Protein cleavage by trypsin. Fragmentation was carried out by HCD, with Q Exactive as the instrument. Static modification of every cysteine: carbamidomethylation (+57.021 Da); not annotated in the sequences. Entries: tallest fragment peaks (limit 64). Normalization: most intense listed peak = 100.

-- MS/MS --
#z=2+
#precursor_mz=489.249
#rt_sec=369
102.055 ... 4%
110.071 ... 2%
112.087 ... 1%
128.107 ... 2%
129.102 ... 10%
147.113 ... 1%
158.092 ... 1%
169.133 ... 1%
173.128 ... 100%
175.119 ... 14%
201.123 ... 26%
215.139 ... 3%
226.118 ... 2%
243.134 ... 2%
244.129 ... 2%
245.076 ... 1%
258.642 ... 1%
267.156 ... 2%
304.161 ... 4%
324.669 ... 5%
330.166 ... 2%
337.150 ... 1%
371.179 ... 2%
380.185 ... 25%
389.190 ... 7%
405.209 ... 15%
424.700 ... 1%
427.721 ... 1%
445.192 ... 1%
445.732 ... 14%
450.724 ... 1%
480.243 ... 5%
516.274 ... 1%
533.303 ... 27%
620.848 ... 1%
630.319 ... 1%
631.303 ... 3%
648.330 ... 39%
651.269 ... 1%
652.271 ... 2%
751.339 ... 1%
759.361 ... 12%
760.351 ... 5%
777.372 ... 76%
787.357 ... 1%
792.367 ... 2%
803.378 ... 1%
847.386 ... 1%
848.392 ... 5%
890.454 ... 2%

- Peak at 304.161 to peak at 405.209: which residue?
  The spacing comes out at 101.048. That corresponds to threonine (T), residue mass 101.048.

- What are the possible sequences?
  SLEDKTER
How sure: 0.99

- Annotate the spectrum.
  immonium E at 102.055, immonium R-17 at 112.087, y1-17 at 158.092, a2 at 173.128, y1 at 175.119, b2 at 201.123, int LE-28 at 215.139, int LE at 243.134, int DK at 244.129, int ED at 245.076, y4-17(2+) at 258.642, y4(2+) at 267.156, y2 at 304.161, y5(2+) at 324.669, b3 at 330.166, y6-18(2+) at 380.185, y6(2+) at 389.190, y3 at 405.209, b4 at 445.192, y7(2+) at 445.732, precursor-18(2+) at 480.243, y4-17 at 516.274, y4 at 533.303, y5-18 at 630.319, y5-17 at 631.303, y5 at 648.330, y6-18 at 759.361, y6-17 at 760.351, y6 at 777.372, b7 at 803.378, y7 at 890.454

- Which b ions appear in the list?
  b2, b3, b4 and b7.

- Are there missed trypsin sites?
  1; cleavage was missed after K5.

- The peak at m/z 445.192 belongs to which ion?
  Ion b4 is the peak at m/z 445.192: the first 4 residues (SLED), charge 1+.

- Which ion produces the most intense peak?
  It is a2 at m/z 173.128: the first 2 residues (SL), charge 1+, minus CO.